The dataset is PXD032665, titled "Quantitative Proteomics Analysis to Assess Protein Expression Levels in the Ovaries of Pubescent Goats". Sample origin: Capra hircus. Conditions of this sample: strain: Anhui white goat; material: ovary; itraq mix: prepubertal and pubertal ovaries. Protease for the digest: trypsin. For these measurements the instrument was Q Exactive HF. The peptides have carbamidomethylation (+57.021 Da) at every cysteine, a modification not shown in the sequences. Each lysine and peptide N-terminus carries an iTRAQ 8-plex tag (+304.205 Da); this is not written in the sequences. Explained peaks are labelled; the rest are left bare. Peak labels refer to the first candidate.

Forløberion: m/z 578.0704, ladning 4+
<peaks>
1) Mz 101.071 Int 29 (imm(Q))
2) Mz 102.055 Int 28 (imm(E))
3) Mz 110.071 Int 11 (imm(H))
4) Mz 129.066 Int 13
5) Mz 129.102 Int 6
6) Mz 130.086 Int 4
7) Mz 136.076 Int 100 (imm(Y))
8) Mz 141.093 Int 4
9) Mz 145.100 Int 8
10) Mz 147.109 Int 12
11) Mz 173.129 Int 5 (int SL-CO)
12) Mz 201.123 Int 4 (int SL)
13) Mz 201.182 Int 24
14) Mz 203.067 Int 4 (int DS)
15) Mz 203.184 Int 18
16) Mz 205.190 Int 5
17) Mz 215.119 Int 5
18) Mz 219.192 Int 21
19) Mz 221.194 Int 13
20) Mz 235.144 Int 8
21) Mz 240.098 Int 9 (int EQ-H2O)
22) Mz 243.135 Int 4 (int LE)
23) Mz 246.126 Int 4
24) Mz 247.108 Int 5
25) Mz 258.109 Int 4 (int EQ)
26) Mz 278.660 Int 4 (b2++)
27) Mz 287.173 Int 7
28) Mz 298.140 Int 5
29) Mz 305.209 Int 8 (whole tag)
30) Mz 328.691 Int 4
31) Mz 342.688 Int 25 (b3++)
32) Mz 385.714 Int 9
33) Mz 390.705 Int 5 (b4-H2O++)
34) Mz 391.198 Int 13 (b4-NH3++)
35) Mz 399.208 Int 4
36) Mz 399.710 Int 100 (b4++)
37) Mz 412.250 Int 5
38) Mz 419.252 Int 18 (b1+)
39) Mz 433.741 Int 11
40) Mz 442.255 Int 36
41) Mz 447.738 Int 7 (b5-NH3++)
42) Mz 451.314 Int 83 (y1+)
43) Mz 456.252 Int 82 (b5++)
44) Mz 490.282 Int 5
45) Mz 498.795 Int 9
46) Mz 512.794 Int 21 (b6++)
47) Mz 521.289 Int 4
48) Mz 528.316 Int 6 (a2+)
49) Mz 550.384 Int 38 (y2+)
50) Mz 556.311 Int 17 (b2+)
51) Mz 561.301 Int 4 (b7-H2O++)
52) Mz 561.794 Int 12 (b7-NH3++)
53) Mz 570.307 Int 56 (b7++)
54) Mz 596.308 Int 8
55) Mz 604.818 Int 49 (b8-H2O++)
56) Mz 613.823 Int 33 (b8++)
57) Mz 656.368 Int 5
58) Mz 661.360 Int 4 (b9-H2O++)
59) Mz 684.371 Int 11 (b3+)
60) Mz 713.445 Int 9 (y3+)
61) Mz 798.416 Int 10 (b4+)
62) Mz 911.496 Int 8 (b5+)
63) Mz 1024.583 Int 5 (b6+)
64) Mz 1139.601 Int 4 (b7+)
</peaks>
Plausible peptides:
  NHQNLLDSLEQYVK	99%
Modified residues: only the fixed ones
Bond coverage: 11 of 13
Species: Capra hircus
Measured neutral mass: 2308.252 Da
Order not fixed by the main ion series: L9-Q11